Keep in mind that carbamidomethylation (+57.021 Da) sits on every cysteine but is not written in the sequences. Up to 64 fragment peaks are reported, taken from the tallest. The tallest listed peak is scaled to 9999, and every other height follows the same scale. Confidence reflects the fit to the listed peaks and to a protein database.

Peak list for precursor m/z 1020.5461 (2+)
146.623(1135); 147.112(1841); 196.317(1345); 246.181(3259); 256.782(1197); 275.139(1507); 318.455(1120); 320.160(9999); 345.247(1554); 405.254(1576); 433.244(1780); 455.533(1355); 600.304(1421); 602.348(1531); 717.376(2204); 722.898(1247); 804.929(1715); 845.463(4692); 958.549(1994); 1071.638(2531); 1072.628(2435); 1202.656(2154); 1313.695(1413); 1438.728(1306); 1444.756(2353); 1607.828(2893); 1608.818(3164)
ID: TAFIYNQMLIKDQEVVK
Assignment confidence: 99%
Lower-ranked matches: n/a
Molecular formula: C93H150N22O27S; Precursor error: +0.7 ppm; Explained intensity: 72%; Bonds covered: 11 of 16; Protein match: YhbB (BATR1942_02055, A0ABM5LU77); Protein positions: 114-130; Protein's organism: Bacillus atrophaeus; Precursor neutral mass: 2039.078 Da; Residues the ladder does not order: T1-F3, N6-M8, Q13-E14
Fragment annotation:
147.112	y1
246.181	y2
345.247	y3
602.348	y5
717.376	y6
845.463	y7
958.549	y8
1071.638	y9
1444.756	y12
722.898	y12++
1607.828	y13
320.160	b3
433.244	b4
1438.728	b12
1313.695	y11-NH3
1608.818	y13 isotope

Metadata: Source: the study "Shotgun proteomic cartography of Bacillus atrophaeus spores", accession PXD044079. The sample originates from Bacillus atrophaeus ATCC 9372. Recorded for this sample: strain: ATCC 9372; material: spores; extract: SDS-PAGE single band, trypsin digest. The enzyme used for digestion was trypsin. Acquisition was done on Q Exactive HF.